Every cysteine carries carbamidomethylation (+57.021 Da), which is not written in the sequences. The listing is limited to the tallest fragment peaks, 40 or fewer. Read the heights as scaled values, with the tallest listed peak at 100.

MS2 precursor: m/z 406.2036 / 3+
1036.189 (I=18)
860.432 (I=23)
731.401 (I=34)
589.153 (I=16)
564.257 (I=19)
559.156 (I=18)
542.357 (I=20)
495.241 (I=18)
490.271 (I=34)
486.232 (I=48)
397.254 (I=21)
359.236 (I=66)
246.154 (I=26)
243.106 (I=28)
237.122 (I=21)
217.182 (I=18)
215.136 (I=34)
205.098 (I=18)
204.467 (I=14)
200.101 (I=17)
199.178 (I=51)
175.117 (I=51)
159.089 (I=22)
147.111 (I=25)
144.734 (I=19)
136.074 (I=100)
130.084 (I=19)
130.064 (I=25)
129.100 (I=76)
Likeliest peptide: KQFCYMIAR
Probability correct: 0.99
Molecular formula: C54H85N15O13S2
Calculated monoisotopic mass: 1215.5893 Da
Share of listed intensity explained: 38%
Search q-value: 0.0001
Precursor neutral mass: 1215.589 Da
Residues the ladder does not order: K1-C4
Fragment ions:
136.074 → immonium Y
175.117 → y1
246.154 → y2
359.236 → y3
486.232 → b7 2+
490.271 → y4
564.257 → b4

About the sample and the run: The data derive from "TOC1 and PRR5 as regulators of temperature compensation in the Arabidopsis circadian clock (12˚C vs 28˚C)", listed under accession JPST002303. Sample: Arabidopsis thaliana. Peptides were generated by digestion with trypsin. Spectra were acquired by HCD fragmentation; the instrument was Orbitrap Exploris 480.